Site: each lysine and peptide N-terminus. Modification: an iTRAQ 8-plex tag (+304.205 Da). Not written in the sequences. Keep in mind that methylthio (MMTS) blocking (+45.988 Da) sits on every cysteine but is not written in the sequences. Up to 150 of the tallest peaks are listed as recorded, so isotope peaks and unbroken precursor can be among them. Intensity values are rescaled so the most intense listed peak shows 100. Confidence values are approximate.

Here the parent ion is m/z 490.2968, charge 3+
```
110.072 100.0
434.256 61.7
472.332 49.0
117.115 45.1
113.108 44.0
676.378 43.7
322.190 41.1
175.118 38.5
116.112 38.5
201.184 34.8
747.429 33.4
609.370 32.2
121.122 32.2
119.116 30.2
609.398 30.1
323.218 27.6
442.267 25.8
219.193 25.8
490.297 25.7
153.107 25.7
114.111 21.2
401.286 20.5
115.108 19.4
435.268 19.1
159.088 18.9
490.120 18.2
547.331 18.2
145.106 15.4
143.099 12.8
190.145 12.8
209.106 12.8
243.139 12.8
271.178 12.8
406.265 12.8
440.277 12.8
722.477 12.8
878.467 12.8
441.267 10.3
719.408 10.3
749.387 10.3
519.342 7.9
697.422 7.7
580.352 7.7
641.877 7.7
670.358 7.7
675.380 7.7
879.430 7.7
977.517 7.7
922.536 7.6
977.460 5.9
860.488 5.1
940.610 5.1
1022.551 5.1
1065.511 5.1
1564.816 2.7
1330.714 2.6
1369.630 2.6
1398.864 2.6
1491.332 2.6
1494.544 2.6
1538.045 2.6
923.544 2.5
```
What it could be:
* EIEAIHAILR	very strong, 99%
Modifications: only the fixed ones | Formula: C59[13C]7H113N18[15N]O18 | Error: -2.1 ppm | Share of listed intensity explained: 61% | Backbone bonds with an ion: 8 of 9 | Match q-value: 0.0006 | Species: Homo sapiens | Neutral mass: 1467.869 Da | Stretches of unproven order: none
Annotation:
H immonium 110.07
tag reporter 113.11
tag reporter 114.11
tag reporter 115.11
tag reporter 116.11
tag reporter 117.12
tag reporter 119.12
tag reporter 121.12
y1 175.12
y2-NH3 271.18
y3 401.29
a1 406.27
b1 434.26
internal IHAI 435.27
y4 472.33
p+++ 490.30
a2 519.34
b2 547.33
y5 609.37
b3 676.38
y6 722.48
b4 747.43
b5 860.49
y8 922.54
y8 isotope 923.54

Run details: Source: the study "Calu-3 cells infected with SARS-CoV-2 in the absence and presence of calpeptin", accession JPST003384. Derived from Homo sapiens. The proteins were cleaved with trypsin. Run on TripleTOF 5600.